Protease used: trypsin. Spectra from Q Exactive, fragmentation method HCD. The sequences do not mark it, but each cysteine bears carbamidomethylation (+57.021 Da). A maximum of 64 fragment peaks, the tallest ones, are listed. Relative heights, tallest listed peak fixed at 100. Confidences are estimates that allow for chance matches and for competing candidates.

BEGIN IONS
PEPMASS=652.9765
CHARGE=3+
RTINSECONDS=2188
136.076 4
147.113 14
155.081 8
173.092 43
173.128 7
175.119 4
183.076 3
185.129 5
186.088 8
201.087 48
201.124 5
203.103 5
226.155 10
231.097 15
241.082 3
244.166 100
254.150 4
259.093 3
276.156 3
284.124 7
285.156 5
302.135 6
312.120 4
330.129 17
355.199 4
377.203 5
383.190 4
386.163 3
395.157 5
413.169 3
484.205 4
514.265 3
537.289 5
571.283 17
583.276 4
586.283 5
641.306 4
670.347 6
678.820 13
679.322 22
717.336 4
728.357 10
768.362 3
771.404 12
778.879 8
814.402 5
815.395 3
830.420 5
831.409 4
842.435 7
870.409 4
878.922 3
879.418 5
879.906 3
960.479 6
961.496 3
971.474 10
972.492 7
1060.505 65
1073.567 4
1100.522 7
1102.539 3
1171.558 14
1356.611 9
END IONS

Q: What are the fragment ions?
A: 147.11 -> y1; 276.16 -> y2; 377.20 -> y3; 514.27 -> y4; 571.28 -> y5; 670.35 -> y6; 771.40 -> y7; 842.44 -> y8; 971.47 -> y9; 1100.52 -> y10; 1171.56 -> y11; 586.28 -> y11^2; 678.82 -> y13^2; 728.36 -> y14^2; 778.88 -> y15^2; 814.40 -> y16^2; 878.92 -> y17^2; 201.09 -> b2; 330.13 -> b3; 641.31 -> y12-H2O^2; 870.41 -> y17-NH3^2; 183.08 -> b2-H2O; 312.12 -> b3-H2O; 484.21 -> b5-H2O; 583.28 -> b6-H2O; 768.36 -> b8-H2O; 173.09 -> a2; 302.14 -> a3; 173.13 -> int. TV-CO; 186.09 -> int. GQ; 201.12 -> int. TV; 203.10 -> int. TE-CO; 231.10 -> int. TE; 241.08 -> int. EE-H2O; 259.09 -> int. EE; 285.16 -> int. VGQ; 879.42 -> y17^2 isotope

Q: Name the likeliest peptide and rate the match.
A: AEEATVGQAEEATVGHTEK
Est. probability: 0.99